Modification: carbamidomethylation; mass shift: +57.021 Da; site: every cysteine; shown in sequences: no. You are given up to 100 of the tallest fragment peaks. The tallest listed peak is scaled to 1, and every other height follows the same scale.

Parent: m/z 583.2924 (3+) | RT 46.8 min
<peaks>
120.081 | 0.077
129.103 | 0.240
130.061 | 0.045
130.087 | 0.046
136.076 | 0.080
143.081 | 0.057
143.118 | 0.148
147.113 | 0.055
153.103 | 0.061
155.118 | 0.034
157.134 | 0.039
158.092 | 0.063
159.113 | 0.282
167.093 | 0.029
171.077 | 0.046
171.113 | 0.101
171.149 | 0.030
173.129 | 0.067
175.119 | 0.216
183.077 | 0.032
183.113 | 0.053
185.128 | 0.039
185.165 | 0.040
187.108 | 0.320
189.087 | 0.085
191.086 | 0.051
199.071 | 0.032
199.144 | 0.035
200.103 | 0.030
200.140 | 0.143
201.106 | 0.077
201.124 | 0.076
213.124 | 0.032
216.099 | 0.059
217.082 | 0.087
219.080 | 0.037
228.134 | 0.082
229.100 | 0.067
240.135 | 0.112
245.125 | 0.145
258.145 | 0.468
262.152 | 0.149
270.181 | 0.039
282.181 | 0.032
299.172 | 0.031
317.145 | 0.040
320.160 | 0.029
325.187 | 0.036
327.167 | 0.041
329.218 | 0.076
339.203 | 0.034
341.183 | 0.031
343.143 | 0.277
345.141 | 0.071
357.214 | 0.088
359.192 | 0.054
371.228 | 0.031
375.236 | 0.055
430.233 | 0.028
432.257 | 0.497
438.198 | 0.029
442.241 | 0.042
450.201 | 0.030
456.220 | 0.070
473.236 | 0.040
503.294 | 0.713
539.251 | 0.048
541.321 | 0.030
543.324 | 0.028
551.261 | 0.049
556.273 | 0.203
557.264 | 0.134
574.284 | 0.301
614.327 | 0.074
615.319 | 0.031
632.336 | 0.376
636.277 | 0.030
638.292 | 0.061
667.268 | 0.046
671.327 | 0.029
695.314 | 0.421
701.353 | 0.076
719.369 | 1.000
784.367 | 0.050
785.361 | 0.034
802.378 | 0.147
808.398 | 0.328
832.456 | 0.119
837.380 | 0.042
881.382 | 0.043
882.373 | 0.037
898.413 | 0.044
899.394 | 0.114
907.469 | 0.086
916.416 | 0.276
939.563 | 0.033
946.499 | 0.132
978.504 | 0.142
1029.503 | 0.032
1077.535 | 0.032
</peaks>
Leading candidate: KETNTPMNISEAGISR (99%)
Mods: none; Explained intensity: 64%; Bond coverage: 14 of 15; Measured neutral mass: 1746.855 Da; Stretches of unproven order: K1-E2
Ions assigned:
| m/z | ion |
|---|---|
| 175.12 | y1 |
| 262.15 | y2 |
| 375.24 | y3 |
| 432.26 | y4 |
| 503.29 | y5 |
| 632.34 | y6 |
| 719.37 | y7 |
| 832.46 | y8 |
| 946.50 | y9 |
| 1077.54 | y10 |
| 258.15 | b2 |
| 359.19 | b3 |
| 473.24 | b4 |
| 574.28 | b5 |
| 802.38 | b7 |
| 916.42 | b8 |
| 1029.50 | b9 |
| 158.09 | y1-NH3 |
| 245.13 | y2-NH3 |
| 614.33 | y6-H2O |
| 701.35 | y7-H2O |
| 240.14 | b2-H2O |
| 341.18 | b3-H2O |
| 556.27 | b5-H2O |
| 327.17 | b6-H2O^2+ |
| 784.37 | b7-H2O |
| 898.41 | b8-H2O |
| 899.39 | b8-NH3 |
| 450.20 | b8-NH3^2+ |
| 143.12 | GI-CO internal |
| 171.11 | GI internal |
| 173.13 | IS-CO internal |
| 183.11 | IS-H2O internal |
| 189.09 | SE-CO internal |
| 199.07 | SE-H2O internal |
| 200.14 | NI-CO internal |
| 201.11 | PM-CO internal |
| 201.12 | IS internal |
| 216.10 | TN internal |
| 217.08 | SE internal |
| 228.13 | NI internal |
| 229.10 | PM internal |
| 317.15 | TNT internal |
| 343.14 | PMN internal |
| 345.14 | ETN internal |

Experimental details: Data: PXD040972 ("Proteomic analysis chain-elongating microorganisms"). Experimental condition: organism: Clostridium kluyveri-dominated enrichment culture; material: cell pellet; medium: mineral medium. The protein sample was treated with trypsin for digestion. Recorded with HCD fragmentation (instrument: Q Exactive).